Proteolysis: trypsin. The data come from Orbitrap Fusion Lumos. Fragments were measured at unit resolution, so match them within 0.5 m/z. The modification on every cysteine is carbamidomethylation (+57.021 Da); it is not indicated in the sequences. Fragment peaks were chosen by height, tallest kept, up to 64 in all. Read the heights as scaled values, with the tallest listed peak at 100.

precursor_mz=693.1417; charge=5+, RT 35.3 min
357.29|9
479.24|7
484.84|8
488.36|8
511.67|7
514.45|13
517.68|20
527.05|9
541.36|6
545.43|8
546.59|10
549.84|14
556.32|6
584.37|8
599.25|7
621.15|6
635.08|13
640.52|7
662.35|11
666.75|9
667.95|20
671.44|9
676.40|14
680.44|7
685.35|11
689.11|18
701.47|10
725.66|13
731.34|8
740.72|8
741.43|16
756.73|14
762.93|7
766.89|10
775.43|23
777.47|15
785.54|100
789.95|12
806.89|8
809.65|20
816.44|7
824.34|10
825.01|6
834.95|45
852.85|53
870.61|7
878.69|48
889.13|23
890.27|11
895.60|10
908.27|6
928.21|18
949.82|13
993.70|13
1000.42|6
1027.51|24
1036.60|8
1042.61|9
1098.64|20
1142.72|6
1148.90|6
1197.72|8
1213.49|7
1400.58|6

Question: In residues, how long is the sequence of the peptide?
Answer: It has 33 residues.

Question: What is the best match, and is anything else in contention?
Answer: GAPLQSWEHTDKGTVVSVGEDAVAHDVMGMPIK, near certain, 99%

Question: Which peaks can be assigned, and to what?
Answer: y3 = 357.29, y4 = 488.36, y9(2+) = 514.45, y5 = 545.43, y10(2+) = 549.84, y11(2+) = 599.25, y12(2+) = 635.08, y6 = 676.40, y7 = 775.43, y15(2+) = 785.54, y16(2+) = 834.95, y17(2+) = 878.69, y26(3+) = 908.27, y18(2+) = 928.21, y9 = 1027.51, y10 = 1098.64, y11 = 1197.72

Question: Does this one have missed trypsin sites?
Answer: 1; cleavage was missed after K12.

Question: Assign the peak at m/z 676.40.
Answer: The m/z 676.40 peak is y6, meaning the last 6 residues (MGMPIK), charge 1+.